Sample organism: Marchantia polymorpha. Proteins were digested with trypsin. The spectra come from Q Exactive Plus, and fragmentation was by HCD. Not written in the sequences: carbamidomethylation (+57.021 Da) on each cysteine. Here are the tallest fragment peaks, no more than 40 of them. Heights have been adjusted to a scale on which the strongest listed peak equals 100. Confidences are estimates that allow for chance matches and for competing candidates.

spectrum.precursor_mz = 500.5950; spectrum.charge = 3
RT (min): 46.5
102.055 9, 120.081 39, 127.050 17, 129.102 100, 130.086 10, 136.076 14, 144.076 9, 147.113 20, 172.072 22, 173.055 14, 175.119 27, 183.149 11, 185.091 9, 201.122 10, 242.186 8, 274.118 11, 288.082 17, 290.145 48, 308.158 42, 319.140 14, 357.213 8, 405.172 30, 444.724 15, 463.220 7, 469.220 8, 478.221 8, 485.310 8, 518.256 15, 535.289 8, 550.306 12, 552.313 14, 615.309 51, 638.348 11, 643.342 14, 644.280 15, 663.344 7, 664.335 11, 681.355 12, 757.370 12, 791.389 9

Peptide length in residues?
A total of 13 residues.

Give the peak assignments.
y1+ 175.119
y2+ 290.145
y3+ 405.172
y4+ 518.256
y5+ 615.309
y5++ 308.158
y9++ 550.306
b2+ 173.055
b3+ 288.082
b7+ 757.370
internal DIK 357.213
internal KDLK 485.310

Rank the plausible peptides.
GDDIKDLKPLN[Deamidated]DR - secure

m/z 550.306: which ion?
mz=550.306; ion=y9++; description=the last 9 residues (KDLKPLNDR), charge 2+